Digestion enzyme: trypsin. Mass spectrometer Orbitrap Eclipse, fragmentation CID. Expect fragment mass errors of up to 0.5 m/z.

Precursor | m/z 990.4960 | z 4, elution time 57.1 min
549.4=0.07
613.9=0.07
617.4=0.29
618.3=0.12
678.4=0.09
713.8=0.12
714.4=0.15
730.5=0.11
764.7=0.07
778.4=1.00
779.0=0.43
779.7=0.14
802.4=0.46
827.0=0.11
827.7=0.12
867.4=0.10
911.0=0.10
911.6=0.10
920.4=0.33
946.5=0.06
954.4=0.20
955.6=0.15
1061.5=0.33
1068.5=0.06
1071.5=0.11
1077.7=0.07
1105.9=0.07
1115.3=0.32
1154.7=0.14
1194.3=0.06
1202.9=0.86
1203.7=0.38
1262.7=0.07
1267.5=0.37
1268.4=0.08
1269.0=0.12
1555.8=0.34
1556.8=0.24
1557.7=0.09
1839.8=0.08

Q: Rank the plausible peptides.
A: [+304.2071]-K[+304.2071]C[+57.0215]EAEEAEPPAATQPQTSETQISHLPESER [99%]

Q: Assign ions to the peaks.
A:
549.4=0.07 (b4^2+)
613.9=0.07 (?)
617.4=0.29 (y5)
618.3=0.12 (y5 M+1)
678.4=0.09 (b6^2+)
713.8=0.12 (?)
714.4=0.15 (?)
730.5=0.11 (y6)
764.7=0.07 (?)
778.4=1.00 (b8^2+)
779.0=0.43 (?)
779.7=0.14 (?)
802.4=0.46 (y22^3+)
827.0=0.11 (b9^2+)
827.7=0.12 (?)
867.4=0.10 (y7)
911.0=0.10 (b11^2+ or y16-H2O^2+)
911.6=0.10 (?)
920.4=0.33 (y16^2+)
946.5=0.06 (b12^2+)
954.4=0.20 (y8)
955.6=0.15 (y8 M+1)
1061.5=0.33 (?)
1068.5=0.06 (?)
1071.5=0.11 (?)
1077.7=0.07 (?)
1105.9=0.07 (y20^2+)
1115.3=0.32 (b25^3+)
1154.7=0.14 (?)
1194.3=0.06 (?)
1202.9=0.86 (y22^2+)
1203.7=0.38 (?)
1262.7=0.07 (b29^3+)
1267.5=0.37 (y23^2+ or b18^2+)
1268.4=0.08 (?)
1269.0=0.12 (?)
1555.8=0.34 (b8)
1556.8=0.24 (b8 M+1)
1557.7=0.09 (?)
1839.8=0.08 (?)